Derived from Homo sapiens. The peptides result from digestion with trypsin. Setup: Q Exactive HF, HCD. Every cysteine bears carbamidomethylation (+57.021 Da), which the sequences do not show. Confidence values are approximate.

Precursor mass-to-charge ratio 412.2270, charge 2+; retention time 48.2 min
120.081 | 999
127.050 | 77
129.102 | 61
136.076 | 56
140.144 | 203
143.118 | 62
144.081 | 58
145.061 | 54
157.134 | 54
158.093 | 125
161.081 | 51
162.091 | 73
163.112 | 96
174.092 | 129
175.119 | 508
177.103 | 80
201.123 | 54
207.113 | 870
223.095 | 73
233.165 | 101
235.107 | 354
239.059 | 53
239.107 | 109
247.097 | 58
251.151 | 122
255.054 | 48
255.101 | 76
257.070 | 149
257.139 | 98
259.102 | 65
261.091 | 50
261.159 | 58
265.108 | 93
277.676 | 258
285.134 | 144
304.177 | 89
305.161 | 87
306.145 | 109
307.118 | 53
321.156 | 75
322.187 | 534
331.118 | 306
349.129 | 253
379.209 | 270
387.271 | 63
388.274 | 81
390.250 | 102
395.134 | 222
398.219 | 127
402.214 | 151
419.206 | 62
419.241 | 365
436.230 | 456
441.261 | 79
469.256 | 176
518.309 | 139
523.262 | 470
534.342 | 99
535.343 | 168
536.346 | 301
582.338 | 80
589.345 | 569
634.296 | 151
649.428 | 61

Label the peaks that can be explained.
y1 +R at 175.119 | y2 +F at 322.187 | y3 +P at 419.241 | y4 +V at 518.309 | y5 +A at 589.345 | b2 +SF at 235.107 | b3 +A at 306.145 | y1-NH3 at 158.093 | y2-H2O at 304.177 | y2-NH3 at 305.161 | y3-NH3 at 402.214 | a2 at 207.113 | Imm-F at 120.081

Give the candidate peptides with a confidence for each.
SFAVPFR (prob. 0.98)

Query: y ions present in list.
y1, y2, y3, y4 and y5.